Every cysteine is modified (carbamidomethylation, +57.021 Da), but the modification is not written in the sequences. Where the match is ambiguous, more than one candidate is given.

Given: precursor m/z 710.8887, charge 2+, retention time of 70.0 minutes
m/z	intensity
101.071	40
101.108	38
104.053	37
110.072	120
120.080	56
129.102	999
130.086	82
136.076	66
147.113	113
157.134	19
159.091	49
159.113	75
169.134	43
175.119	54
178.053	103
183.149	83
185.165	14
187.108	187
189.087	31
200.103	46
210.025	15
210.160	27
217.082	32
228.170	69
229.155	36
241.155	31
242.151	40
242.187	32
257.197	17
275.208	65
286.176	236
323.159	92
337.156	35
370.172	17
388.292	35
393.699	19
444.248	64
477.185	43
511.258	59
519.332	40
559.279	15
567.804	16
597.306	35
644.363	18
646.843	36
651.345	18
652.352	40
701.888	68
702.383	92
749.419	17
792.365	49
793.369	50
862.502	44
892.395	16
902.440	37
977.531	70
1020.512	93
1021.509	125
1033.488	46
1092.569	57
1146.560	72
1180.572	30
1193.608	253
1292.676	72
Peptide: KVTDDLTEMLKK (0.99)
PTMs: none; Formula: C61H109N15O21S; Matched intensity: 54%; Bonds covered: 10 of 11; Source protein: Elongation factor 1-delta (NEMVEDRAFT_v1g219557, A7SYL3); Organism: Nematostella vectensis; Neutral mass: 1419.763 Da
Annotation: 101.108 = a1, 104.053 = immonium M, 129.102 = y1-H2O, 130.086 = y1-NH3, 147.113 = y1, 210.160 = b2-H2O, 228.170 = b2, 257.197 = y2-H2O, 275.208 = y2, 388.292 = y3, 444.248 = b4, 519.332 = y4, 559.279 = b5, 597.306 = y10^2, 646.843 = y11^2, 701.888 = prec-H2O^2, 702.383 = prec-NH3^2, 749.419 = y6, 862.502 = y7, 902.440 = b8, 977.531 = y8, 1033.488 = b9, 1092.569 = y9, 1146.560 = b10, 1193.608 = y10, 1292.676 = y11

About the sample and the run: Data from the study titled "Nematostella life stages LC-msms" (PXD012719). Sample organism: Nematostella vectensis. The protein sample was treated with trypsin for digestion. Mass spectrometer: Q Exactive. Fragmentation method: HCD.